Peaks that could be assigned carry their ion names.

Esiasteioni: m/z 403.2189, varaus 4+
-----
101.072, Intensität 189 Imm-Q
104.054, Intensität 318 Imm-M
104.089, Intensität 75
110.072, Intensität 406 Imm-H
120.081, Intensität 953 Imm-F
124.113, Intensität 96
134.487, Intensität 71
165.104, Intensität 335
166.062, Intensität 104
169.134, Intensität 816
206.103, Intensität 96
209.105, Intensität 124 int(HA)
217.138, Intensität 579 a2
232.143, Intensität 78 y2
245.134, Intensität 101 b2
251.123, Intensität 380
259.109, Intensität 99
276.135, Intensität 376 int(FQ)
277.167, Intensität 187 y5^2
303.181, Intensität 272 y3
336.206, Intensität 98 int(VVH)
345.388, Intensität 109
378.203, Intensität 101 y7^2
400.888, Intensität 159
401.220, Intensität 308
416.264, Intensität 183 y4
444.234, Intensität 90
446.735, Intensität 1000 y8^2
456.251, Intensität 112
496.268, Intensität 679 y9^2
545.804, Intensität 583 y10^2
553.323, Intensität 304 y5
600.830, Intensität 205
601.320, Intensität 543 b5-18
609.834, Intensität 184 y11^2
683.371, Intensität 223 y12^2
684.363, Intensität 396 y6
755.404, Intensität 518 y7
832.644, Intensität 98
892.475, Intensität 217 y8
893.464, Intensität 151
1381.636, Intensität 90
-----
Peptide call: LMFQVVHAMHLAGR (almost certain)
Intensity explained: 72% | Backbone bonds with an ion: 11 of 13 | Protein: 4Fe-4S dicluster domain-containing protein (C3Y92_00575, A0A4V0YQC4) | Position in protein: 249-262 | Observed mass: 1608.846 Da | Order not shown by the fragments: L1-M2, G13-R14

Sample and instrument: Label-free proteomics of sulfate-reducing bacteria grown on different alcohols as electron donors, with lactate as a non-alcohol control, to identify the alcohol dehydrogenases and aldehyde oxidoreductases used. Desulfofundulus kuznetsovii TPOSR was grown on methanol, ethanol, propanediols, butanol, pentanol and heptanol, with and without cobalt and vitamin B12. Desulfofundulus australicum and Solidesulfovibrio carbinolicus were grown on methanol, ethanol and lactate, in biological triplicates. Recorded for this sample: material: cells; genotype: wild type; treatment: electron donor: methanol; dose: 20 mM; medium: sulfate basal medium with cobalt and vitamin B12; time: mid-exponential phase. Proteins were digested with trypsin. The peptide ions were fragmented by HCD; the mass spectrometer was Orbitrap Exploris 480.